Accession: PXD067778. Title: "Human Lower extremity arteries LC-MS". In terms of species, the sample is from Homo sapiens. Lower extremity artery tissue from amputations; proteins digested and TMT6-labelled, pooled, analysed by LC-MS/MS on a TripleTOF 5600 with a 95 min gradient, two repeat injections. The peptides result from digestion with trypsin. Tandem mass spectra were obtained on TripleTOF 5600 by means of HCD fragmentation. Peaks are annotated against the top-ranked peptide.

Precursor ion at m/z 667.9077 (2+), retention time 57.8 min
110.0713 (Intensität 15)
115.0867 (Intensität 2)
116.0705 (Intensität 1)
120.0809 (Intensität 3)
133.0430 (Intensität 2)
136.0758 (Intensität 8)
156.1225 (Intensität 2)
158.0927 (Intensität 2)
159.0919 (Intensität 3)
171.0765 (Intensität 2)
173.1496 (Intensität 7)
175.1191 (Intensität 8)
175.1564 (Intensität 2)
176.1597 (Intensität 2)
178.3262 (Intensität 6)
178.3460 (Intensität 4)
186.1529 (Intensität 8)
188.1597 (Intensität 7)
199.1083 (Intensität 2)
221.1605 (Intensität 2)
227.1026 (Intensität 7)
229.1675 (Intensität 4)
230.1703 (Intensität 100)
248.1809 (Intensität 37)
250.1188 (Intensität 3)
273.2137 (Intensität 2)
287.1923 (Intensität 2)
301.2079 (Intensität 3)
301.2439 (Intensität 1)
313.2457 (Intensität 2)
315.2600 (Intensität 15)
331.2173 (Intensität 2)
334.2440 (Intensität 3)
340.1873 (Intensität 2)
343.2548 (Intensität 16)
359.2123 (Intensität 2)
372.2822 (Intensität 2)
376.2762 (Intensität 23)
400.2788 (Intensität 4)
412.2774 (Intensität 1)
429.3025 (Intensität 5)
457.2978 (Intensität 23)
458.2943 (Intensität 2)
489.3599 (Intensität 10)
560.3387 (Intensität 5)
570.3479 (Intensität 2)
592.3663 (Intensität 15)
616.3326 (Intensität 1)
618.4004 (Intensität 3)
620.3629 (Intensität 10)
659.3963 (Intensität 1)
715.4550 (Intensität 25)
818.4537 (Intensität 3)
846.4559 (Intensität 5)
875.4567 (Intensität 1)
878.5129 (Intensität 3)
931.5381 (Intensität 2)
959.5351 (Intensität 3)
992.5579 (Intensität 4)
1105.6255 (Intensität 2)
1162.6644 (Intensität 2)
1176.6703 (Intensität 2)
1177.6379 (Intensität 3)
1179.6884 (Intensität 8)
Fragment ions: 136.0758 = Y immonium; 230.1703 = tag ion; 315.2600 = a1; 340.1873 = internal PEI; 343.2548 = b1; 376.2762 = y1; 429.3025 = a2; 457.2978 = b2; 489.3599 = y2; 592.3663 = a3; 618.4004 = y3; 620.3629 = b3; 659.3963 = prec-NH3++; 715.4550 = y4; 846.4559 = b5; 878.5129 = y5; 959.5351 = b6; 992.5579 = y6
Best match: [TMT6plex]-INYPEIK[TMT6plex] 99%
PTMs: a TMT 6/10/11-plex tag on the N-terminus and a TMT 6/10/11-plex tag on K7 | Mass error: -0.2 ppm | Share of listed intensity explained: 59% | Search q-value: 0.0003 | Source protein: Titin (TTN, Q8WZ42) | Location: 9608-9614